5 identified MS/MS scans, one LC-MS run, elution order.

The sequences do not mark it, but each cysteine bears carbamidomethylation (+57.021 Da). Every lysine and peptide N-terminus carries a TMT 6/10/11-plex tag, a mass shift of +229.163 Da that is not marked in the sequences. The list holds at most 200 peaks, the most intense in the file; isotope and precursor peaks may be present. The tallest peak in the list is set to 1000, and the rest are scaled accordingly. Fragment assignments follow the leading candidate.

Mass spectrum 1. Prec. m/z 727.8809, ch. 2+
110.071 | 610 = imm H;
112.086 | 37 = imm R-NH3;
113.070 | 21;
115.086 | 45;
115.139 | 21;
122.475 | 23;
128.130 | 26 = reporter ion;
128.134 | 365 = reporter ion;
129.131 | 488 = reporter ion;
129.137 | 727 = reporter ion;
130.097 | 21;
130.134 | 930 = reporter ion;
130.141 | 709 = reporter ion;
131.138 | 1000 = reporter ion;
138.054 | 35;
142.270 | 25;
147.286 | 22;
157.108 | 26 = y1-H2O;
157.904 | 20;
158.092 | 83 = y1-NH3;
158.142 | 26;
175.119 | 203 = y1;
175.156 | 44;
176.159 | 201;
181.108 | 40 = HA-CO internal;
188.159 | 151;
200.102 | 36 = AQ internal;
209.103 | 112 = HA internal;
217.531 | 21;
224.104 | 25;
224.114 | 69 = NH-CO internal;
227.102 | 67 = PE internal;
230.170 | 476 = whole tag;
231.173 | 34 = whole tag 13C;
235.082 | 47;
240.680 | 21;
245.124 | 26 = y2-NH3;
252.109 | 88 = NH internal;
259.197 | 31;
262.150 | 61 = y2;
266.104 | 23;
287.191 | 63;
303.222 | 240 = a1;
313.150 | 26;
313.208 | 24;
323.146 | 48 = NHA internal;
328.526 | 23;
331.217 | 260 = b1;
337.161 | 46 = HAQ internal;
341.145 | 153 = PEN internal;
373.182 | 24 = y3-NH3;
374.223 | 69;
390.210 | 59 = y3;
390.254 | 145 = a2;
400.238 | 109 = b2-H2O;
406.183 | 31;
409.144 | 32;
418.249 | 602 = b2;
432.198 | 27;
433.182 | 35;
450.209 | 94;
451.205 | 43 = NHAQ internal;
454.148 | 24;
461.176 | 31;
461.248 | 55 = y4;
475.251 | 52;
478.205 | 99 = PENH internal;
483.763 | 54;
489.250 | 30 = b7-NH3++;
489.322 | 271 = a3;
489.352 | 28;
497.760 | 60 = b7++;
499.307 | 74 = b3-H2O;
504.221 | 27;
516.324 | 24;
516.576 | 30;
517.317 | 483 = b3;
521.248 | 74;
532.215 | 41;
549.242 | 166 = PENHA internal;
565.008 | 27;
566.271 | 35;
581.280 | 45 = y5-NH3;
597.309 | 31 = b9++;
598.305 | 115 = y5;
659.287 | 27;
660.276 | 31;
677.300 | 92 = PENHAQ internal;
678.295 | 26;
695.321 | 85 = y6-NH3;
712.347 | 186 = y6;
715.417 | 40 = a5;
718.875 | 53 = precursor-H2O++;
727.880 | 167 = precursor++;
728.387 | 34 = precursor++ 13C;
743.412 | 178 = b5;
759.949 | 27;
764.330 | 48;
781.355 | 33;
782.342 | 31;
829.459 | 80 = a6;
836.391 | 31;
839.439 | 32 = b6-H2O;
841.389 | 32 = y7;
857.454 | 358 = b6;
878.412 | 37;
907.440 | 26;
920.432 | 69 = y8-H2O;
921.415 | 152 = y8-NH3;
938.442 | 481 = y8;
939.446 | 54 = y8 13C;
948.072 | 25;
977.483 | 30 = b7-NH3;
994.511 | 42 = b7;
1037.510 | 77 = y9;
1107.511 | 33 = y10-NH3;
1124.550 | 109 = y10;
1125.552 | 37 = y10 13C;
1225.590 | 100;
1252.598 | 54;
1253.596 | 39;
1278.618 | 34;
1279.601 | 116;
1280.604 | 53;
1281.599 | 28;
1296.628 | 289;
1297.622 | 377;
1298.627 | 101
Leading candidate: TSVPENHAQSR (high)
Monoisotopic mass: 1453.7476 Da; Intensity explained: 79%; Bond coverage: 10 of 10; Taxon: Homo sapiens; Order taken from the database: none

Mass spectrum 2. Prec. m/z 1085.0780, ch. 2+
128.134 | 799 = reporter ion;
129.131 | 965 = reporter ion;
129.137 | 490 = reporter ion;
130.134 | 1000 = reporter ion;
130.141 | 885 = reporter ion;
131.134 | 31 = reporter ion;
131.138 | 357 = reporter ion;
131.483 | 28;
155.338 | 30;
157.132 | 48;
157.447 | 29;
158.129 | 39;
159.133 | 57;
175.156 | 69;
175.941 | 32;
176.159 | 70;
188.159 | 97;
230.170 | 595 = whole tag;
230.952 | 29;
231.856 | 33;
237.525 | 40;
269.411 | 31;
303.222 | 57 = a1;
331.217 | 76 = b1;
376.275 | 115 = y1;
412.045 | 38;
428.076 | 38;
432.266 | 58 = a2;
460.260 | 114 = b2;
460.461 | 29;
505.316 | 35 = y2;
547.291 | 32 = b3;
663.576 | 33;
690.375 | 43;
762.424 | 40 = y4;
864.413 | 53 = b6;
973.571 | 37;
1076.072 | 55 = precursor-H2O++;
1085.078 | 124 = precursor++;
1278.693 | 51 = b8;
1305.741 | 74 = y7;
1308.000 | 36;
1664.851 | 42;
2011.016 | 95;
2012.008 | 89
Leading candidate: TESSTEGKEQEEK (high)
Monoisotopic mass: 2168.1417 Da; Intensity explained: 84%; Bond coverage: 8 of 12; Taxon: Homo sapiens; Order taken from the database: S4-E6, G7-K8, Q10-E11

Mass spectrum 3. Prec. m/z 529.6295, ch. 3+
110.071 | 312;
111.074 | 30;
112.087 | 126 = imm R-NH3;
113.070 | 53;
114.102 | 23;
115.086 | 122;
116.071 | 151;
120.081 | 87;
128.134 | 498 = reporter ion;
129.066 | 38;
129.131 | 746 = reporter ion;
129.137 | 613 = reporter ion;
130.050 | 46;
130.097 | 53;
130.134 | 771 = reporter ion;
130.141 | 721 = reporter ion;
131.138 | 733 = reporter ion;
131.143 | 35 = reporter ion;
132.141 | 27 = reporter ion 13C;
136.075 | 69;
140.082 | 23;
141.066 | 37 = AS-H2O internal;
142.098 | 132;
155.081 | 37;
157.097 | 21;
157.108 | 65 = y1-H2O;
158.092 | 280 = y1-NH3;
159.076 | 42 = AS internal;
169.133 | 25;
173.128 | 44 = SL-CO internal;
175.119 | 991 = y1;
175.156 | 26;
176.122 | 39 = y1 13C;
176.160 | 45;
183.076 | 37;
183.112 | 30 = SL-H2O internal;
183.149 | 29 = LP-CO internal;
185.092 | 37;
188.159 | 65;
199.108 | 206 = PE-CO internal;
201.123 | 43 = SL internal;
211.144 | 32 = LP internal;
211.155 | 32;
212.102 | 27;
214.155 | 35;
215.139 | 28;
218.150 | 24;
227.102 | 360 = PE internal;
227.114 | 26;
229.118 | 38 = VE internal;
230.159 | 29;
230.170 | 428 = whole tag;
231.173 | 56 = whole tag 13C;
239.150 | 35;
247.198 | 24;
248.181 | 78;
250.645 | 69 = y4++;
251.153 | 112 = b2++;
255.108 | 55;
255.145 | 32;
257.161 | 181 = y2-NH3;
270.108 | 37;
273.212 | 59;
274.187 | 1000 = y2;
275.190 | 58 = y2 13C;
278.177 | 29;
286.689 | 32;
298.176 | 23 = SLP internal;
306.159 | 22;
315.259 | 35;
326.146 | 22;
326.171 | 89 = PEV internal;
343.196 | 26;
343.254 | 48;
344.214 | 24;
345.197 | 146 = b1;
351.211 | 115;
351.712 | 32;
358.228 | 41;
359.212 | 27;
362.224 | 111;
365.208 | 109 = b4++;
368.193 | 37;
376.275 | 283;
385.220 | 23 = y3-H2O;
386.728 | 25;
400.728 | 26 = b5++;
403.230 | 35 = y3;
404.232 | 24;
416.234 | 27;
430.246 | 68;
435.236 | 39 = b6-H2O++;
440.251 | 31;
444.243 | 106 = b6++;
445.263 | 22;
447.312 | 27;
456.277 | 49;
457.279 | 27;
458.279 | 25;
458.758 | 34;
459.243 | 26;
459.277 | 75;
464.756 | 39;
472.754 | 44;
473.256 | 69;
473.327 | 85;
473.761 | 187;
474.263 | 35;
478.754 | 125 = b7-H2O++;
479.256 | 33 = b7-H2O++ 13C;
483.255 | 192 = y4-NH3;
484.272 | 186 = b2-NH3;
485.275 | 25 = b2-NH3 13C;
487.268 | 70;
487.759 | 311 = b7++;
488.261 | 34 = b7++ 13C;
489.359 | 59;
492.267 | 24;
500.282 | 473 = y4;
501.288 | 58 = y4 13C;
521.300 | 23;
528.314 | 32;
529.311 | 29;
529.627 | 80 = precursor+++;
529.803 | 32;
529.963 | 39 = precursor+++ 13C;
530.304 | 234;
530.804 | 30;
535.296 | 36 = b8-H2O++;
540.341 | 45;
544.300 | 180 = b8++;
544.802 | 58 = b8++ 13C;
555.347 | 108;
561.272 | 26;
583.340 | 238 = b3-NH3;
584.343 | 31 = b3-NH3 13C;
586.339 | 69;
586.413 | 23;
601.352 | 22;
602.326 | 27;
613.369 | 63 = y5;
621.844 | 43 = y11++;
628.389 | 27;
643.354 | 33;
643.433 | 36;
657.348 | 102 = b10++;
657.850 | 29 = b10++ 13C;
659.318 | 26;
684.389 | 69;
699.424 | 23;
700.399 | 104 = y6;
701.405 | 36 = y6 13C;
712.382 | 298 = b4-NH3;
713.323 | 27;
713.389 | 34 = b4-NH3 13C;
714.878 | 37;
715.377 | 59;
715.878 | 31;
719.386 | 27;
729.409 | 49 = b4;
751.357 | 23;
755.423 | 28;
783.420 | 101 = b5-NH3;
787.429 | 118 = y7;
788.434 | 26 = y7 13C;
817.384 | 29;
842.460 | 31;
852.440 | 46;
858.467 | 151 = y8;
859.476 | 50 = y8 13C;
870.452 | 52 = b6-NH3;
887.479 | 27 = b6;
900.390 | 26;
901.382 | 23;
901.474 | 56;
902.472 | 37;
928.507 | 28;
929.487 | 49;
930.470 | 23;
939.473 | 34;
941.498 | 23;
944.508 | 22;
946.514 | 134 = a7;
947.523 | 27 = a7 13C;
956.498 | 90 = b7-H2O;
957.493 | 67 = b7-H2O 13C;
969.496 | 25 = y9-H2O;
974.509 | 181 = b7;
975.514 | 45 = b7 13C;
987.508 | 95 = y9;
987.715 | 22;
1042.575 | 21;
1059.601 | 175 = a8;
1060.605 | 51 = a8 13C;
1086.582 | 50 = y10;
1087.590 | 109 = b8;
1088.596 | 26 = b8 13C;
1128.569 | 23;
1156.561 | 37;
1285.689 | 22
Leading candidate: DRVEASSLPEVR (high)
Monoisotopic mass: 1585.8627 Da; Intensity explained: 71%; Bond coverage: 11 of 11; Taxon: Homo sapiens; Order taken from the database: none

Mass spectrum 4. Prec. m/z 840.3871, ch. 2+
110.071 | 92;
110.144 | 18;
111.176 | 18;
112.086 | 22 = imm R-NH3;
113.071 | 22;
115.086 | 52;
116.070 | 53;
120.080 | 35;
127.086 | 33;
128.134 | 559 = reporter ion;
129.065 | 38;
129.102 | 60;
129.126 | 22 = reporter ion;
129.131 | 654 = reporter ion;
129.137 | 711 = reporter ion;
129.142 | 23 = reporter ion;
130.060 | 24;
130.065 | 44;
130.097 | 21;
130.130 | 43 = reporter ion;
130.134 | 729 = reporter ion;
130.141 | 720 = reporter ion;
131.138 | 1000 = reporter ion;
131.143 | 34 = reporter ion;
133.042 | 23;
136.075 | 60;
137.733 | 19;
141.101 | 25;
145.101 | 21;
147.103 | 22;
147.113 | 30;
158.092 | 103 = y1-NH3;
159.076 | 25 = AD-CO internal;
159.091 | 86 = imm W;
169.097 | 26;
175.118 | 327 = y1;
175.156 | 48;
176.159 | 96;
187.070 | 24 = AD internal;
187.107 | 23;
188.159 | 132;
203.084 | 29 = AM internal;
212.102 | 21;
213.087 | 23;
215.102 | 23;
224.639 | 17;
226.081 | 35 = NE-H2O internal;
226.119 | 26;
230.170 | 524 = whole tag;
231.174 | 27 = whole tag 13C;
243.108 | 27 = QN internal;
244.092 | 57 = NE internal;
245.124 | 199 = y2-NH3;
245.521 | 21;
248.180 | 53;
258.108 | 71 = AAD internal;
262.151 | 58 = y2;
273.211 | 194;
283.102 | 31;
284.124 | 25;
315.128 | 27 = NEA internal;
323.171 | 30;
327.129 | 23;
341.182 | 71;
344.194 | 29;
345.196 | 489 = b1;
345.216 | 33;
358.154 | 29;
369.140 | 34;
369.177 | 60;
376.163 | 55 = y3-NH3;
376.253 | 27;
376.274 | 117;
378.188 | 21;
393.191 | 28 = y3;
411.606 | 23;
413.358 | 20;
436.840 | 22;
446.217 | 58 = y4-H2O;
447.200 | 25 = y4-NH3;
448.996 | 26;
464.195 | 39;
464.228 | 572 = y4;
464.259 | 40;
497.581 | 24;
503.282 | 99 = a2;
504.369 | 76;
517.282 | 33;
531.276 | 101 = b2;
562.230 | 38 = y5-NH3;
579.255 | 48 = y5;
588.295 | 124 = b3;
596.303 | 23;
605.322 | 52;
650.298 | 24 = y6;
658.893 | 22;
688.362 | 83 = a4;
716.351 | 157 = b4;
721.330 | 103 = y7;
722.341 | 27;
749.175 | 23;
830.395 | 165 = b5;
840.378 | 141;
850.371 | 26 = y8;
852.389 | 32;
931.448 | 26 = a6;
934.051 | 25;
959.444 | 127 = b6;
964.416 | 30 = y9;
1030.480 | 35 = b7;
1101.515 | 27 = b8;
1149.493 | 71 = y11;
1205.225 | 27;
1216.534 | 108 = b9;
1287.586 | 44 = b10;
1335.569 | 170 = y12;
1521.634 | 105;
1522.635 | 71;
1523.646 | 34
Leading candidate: DWGQNEAADAMSR (high)
Monoisotopic mass: 1678.7572 Da; Intensity explained: 76%; Bond coverage: 12 of 12; Taxon: Homo sapiens; Order taken from the database: none

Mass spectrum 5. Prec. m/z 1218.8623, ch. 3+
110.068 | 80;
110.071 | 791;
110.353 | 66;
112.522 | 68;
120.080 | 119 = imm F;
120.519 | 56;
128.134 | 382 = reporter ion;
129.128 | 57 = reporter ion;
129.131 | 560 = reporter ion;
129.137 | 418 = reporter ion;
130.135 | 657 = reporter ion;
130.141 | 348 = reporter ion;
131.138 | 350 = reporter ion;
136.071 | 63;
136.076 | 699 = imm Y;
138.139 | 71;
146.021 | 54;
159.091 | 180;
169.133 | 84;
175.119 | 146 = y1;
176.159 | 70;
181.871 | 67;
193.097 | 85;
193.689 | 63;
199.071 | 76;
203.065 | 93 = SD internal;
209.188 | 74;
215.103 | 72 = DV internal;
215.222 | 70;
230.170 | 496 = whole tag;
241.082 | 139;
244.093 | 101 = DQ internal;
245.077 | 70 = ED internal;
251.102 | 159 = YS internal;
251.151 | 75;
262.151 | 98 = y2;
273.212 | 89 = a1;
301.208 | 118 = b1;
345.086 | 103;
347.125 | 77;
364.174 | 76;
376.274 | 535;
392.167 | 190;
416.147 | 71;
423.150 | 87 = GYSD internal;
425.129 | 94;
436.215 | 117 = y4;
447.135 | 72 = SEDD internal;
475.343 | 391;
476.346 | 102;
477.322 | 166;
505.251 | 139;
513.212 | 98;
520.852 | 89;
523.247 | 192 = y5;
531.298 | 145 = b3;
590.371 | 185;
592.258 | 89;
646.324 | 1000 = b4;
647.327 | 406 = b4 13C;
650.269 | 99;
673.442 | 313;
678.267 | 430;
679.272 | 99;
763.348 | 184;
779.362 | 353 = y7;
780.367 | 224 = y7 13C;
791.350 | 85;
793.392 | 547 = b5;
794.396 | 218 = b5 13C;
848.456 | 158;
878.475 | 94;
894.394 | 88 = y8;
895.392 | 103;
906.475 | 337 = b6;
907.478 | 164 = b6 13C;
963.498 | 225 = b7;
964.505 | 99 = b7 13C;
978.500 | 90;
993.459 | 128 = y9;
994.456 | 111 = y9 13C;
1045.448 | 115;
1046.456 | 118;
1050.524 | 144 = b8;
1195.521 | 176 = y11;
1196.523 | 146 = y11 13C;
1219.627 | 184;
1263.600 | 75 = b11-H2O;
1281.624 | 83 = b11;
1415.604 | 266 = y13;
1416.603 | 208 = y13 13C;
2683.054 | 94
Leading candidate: ATEDFLGSSSGYSSEDDYVGYSDVDQQSSSSR (high)
Monoisotopic mass: 3653.5604 Da; Intensity explained: 61%; Bond coverage: 17 of 31; Taxon: Homo sapiens; Order taken from the database: T2-E3, S9-G11, Y12-V19, G20-Y21, S22-D23

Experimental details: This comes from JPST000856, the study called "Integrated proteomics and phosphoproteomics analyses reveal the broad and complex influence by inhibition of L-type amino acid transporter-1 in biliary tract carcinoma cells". The analysed material came from Homo sapiens. Recorded for this sample: strain: KKU-100; material: biliary tract cancer cells; extract: whole proteome. Digestion enzyme: trypsin. Analysis was carried out on Q Exactive.